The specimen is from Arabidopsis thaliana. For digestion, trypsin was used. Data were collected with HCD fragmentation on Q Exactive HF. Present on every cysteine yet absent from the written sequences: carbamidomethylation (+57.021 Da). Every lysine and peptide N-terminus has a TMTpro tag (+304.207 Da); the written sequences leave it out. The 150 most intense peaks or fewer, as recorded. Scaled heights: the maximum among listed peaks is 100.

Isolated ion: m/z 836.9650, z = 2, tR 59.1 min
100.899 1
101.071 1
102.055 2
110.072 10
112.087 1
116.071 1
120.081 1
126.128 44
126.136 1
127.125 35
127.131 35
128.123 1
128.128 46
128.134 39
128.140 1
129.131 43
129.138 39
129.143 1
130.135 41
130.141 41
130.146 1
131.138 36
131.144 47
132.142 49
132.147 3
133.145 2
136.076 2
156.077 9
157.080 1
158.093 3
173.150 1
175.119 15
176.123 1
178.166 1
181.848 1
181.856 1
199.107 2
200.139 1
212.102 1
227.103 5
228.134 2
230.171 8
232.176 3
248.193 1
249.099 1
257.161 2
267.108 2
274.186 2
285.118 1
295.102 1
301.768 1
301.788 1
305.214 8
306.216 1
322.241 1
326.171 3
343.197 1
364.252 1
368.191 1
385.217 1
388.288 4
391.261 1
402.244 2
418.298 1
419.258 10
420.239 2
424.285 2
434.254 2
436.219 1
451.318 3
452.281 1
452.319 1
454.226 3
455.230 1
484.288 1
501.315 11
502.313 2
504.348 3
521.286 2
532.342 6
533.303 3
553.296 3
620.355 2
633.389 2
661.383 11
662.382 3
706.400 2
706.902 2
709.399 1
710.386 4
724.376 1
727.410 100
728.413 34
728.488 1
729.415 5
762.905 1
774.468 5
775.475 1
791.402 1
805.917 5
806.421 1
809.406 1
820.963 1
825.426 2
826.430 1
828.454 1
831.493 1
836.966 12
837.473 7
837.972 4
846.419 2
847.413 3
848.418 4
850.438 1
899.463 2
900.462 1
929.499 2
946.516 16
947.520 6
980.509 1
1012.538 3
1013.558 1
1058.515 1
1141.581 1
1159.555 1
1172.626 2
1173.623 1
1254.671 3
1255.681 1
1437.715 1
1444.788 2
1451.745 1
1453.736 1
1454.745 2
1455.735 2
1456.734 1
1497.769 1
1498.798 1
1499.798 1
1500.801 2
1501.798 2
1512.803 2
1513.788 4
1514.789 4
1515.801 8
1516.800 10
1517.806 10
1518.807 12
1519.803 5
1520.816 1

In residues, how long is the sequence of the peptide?
12 residues long.

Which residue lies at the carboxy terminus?
R = arginine.

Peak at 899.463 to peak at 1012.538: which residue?
The observed gap, 113.075, agrees with the residue mass of leucine or isoleucine (L/I), 113.084.

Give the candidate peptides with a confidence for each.
NLEIGDPEVQVR
Match confidence: confident

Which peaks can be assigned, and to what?
y1 +R 175.12
y2 +V 274.19
y3 +Q 402.24
y4 +V 501.32
y6 +PE 727.41
y8 +GD 899.46
y9 +I 1012.54
y10 +E 1141.58
y11 +L 1254.67
b1 +N 419.26
b2 +L 532.34
b3 +E 661.38
b4 +I 774.47
b5 +G 831.49
b6 +D 946.52
b11 1498.80
y1-NH3 158.09
y2-NH3 257.16
y3-NH3 385.22
y4-NH3 484.29
y6-H2O 709.40
y6-NH3 710.39
a1 391.26
a2 504.35
a3 633.39
p-NH3++ 828.45
p++ 836.97
int(PE-CO) 199.11
int(VQ-CO) 200.14
int(PE) 227.10
int(VQ) 228.13
int(PEV) 326.17
int(PEVQ) 454.23
int(PEVQV) 553.30
Imm-Q 101.07
Imm-E 102.06
Imm-R-NH3 112.09
whole tag 305.21
reporter ion 126.13
reporter ion 126.14
reporter ion 127.13
reporter ion 127.13
reporter ion 128.12
reporter ion 128.13
reporter ion 128.13
reporter ion 128.14
reporter ion 129.13
reporter ion 129.14
reporter ion 129.14
reporter ion 130.14
reporter ion 130.14
reporter ion 130.15
reporter ion 131.14
reporter ion 131.14
reporter ion 132.14
reporter ion 132.15
reporter ion 133.15
y1 isotope 176.12
whole tag isotope 306.22
int(PEVQ) isotope 455.23
b3 isotope 662.38
y6 isotope 728.41
y6 2nd isotope 729.42
b4 isotope 775.48
p++ isotope 837.47
p++ 2nd isotope 837.97
y8 isotope 900.46
b6 isotope 947.52
y11 isotope 1255.68
b11 isotope 1499.80
b11 2nd isotope 1500.80
b11 3rd isotope 1501.80

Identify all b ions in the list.
b1, b2, b3, b4, b5, b6 and b11.

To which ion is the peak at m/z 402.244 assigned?
Peak at m/z 402.244, assigned y3: the last 3 residues (QVR), charge 1+.

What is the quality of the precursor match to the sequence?
Referenced to the computed m/z of 836.9631, the error is +2.3 ppm.

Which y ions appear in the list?
y1, y2, y3, y4, y6, y8, y9, y10 and y11.